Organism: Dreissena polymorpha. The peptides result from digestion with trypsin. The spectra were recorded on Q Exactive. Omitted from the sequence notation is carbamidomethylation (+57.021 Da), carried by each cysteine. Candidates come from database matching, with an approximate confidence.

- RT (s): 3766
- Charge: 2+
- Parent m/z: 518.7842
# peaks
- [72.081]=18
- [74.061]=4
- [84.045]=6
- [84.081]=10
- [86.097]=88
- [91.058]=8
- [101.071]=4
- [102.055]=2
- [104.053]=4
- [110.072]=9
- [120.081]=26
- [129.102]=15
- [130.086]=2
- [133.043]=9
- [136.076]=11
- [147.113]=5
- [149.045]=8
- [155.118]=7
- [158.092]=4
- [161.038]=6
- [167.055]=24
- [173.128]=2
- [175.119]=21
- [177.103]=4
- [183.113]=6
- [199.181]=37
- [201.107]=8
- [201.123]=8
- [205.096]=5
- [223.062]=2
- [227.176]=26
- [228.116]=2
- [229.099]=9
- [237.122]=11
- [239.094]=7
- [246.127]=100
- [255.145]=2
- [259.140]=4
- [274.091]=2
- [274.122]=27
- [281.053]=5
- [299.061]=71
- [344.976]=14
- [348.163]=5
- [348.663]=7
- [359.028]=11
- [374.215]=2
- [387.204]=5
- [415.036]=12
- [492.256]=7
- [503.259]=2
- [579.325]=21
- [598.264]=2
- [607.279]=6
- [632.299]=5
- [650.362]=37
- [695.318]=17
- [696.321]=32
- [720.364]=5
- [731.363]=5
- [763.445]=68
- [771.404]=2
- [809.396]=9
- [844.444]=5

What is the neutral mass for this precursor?
The expression (m/z − 1.00728) × 2 evaluates to 1035.554 Da.

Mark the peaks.
175.119: y1+
579.325: y5+
650.362: y6+
763.445: y7+
274.122: b2+
387.204: b3+
158.092: y1-NH3+
259.140: y2-NH3+
844.444: b8-H2O+
133.043: a1+
246.127: a2+
173.128: int. VT-CO
177.103: int. GF-CO
183.113: int. VT-H2O
199.181: int. IL-CO
201.123: int. VT
205.096: int. GF
227.176: int. IL
72.081: immonium V
74.061: immonium T
86.097: immonium L/I
120.081: immonium F

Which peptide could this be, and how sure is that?
CILAGFVTR
Match confidence: 0.99

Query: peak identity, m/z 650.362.
You are looking at y6+ at m/z 650.362, which corresponds to the last 6 residues (AGFVTR), charge 1+.